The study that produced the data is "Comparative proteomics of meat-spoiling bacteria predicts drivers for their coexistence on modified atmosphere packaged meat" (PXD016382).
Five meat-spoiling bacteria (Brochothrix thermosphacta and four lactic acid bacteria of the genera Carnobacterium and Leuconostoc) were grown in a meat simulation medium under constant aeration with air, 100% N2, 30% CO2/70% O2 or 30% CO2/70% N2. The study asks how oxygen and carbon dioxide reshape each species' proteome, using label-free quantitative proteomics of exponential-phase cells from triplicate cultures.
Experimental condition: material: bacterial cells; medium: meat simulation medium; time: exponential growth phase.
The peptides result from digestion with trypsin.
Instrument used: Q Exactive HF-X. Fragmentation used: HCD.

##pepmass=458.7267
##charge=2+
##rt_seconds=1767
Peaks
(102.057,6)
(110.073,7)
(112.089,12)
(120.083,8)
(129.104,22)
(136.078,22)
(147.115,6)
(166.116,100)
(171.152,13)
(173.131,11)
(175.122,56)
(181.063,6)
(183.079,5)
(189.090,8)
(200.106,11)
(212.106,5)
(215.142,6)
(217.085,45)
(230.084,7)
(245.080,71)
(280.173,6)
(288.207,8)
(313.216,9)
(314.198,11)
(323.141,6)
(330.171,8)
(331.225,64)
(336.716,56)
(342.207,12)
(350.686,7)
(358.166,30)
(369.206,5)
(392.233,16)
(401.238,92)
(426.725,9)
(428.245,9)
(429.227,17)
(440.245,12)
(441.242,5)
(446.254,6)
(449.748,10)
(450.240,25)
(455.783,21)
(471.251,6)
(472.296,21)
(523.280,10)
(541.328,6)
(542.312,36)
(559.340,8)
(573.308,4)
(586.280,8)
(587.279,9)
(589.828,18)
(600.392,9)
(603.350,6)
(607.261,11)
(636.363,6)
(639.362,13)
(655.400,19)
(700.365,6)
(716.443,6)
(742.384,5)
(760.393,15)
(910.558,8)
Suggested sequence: SELM[+15.9949]AHGR (prob. 99%)
Chemical formula: C36H61N13O13S
Bond coverage: 5 of 7
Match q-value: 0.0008
Neutral mass: 915.439 Da
Peptide ends: one end was not made by the enzyme
Order not fixed by the main ion series: S1-E2, H6-G7
Marked peaks:
- Imm-E, 102.057
- Imm-H, 110.073
- Imm-R-NH3, 112.089
- y(1), 175.122
- a(2), 189.090
- b(2), 217.085
- b(3), 330.171
- y(6) 2+, 350.686
- y(3), 369.206
- prec-CH4SO 2+, 426.725
- y(4), 440.245
- y(5)-CH4SO, 523.280
- y(5), 587.279
- y(6)-CH4SO, 636.363
- y(6), 700.365